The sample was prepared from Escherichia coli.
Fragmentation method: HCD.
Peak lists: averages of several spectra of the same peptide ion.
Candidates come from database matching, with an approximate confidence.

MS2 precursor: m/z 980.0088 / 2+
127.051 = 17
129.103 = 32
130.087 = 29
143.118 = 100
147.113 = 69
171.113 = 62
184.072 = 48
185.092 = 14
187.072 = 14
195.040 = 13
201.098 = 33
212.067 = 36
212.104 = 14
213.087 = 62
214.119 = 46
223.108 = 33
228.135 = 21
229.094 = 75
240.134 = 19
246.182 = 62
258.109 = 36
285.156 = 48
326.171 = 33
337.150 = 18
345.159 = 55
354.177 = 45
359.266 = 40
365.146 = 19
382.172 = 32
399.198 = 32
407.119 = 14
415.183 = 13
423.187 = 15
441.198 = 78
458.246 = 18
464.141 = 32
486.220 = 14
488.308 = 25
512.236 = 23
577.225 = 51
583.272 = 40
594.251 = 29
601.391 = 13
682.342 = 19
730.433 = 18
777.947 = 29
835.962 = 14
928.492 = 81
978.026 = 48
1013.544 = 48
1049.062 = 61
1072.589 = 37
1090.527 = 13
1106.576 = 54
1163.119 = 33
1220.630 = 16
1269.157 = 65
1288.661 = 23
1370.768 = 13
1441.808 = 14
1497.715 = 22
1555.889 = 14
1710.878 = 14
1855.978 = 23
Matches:
1. GLM(+43.01)LNVTDPASIESVLEK [high, 90%]
Monoisotopic mass: 1958.0030 Da; Share of listed intensity explained: 21%; Source protein: 3-oxoacyl-[acyl-carrier-protein] reductase FabG (fabG, P0AEK2); Location: 55-72; Taxon: Escherichia coli; Residues the ladder does not order: G1-L2, N5-V6, T7-D8, P9-S14, V15-E17
Identified fragments:
129.10	y1-H2O
130.09	y1-NH3
143.12	a2
147.11	y1
171.11	b2
345.16	b3
458.25	b4
488.31	y4
1072.59	y10
1288.66	y12